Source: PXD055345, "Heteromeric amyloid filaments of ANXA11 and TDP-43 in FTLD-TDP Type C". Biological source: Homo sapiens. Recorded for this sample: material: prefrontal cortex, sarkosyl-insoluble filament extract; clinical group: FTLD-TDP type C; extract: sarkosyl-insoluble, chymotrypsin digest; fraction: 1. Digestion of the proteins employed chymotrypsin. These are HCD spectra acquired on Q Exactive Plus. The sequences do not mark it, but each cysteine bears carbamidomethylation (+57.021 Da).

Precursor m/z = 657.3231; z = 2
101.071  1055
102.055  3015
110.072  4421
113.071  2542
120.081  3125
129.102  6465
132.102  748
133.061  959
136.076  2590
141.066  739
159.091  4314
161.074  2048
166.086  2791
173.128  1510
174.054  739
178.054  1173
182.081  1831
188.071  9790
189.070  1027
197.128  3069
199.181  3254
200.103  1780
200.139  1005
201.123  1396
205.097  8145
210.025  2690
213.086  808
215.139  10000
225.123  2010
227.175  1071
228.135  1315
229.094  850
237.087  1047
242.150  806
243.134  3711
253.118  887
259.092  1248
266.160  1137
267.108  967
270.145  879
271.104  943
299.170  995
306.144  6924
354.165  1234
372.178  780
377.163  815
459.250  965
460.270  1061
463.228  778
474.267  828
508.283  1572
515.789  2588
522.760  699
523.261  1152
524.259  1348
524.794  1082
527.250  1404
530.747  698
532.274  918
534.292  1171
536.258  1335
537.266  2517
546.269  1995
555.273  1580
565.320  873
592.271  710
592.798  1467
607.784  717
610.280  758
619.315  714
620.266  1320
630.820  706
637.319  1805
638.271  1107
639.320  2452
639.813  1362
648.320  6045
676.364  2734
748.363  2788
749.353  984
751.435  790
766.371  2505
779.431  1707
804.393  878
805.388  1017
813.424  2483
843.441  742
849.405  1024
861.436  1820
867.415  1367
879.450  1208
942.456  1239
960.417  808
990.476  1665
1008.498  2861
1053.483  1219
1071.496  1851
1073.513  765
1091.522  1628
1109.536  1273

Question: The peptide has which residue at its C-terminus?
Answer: W (tryptophan).

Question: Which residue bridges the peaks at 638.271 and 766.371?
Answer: Taking the difference yields 128.100, in agreement with lysine (K), residue mass 128.095.

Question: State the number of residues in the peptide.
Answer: 10 residues in total.

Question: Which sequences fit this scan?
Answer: ELEEHKIETW (0.99)

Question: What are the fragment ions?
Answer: 205.097 = y1 | 306.144 = y2 | 676.364 = y5 | 813.424 = y6 | 942.456 = y7 | 1071.496 = y8 | 536.258 = y8++ | 592.798 = y9++ | 243.134 = b2 | 372.178 = b3 | 638.271 = b5 | 766.371 = b6 | 879.450 = b7 | 1008.498 = b8 | 1109.536 = b9 | 555.273 = b9++ | 463.228 = y7-NH3++ | 1053.483 = y8-H2O | 527.250 = y8-H2O++ | 225.123 = b2-H2O | 354.165 = b3-H2O | 620.266 = b5-H2O | 748.363 = b6-H2O | 749.353 = b6-NH3 | 861.436 = b7-H2O | 990.476 = b8-H2O | 1091.522 = b9-H2O | 546.269 = b9-H2O++ | 102.055 = a1 | 215.139 = a2 | 610.280 = a5 | 648.320 = p-H2O++ | 259.092 = EE internal | 266.160 = HK internal | 267.108 = EH internal | 508.283 = EHKI internal | 110.072 = imm. H | 159.091 = imm. W

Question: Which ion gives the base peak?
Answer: Assignment for m/z 215.139: a2, i.e. the first 2 residues (EL), charge 1+, minus CO.